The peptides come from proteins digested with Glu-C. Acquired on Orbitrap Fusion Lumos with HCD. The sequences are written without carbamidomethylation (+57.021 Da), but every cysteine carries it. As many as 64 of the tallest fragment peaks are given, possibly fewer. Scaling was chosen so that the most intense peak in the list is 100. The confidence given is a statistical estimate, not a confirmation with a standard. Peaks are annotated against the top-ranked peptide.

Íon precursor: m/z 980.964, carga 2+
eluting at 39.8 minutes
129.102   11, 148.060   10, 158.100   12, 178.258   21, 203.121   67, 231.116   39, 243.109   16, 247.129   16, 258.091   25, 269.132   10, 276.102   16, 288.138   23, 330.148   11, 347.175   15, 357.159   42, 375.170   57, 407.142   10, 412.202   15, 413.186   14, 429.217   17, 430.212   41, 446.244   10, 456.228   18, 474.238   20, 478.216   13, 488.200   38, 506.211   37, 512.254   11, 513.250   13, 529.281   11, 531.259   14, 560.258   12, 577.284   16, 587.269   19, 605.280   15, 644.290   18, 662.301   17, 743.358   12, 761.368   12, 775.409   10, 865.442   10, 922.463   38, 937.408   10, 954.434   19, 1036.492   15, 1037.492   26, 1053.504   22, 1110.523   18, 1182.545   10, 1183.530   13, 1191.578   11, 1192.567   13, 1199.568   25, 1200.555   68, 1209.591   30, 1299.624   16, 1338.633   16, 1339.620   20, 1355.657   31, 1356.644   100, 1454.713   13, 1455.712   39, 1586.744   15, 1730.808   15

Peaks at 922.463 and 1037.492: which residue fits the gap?
A difference of 115.029 is observed; it matches asparagine (N) with deamidation, residue mass 115.027.

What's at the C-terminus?
E (glutamate).

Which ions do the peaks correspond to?
1356.64 → y12
1200.56 → y10
203.12 → a2
375.17 → b4
357.16 → b4-H2O
231.12 → b2
1455.71 → y13
922.46 → y8
488.20 → b5-H2O
506.21 → b5
1037.49 → y9
258.09 → internal GSM-H2O
288.14 → b3
1339.62 → y12-NH3
587.27 → b6-H2O
644.29 → b7-H2O
662.30 → b7
276.10 → internal GSM
1299.62 → y11
577.28 → a6
247.13 → y2
1338.63 → y12-H2O
243.11 → internal NQ
347.18 → a4
605.28 → b6
1586.74 → b15
1730.81 → y16
478.22 → a5
1183.53 → y10-NH3
743.36 → b8-H2O
761.37 → b8
1182.55 → y10-H2O
148.06 → y1
865.44 → y7

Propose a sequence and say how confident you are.
MVGSMVGVYN[Deamidated]GKTFNQVE
Certainty: high
Also possible: nothing close

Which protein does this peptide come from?
Small ribosomal subunit protein uS19 (RPS15, P62841), residues 89 to 106.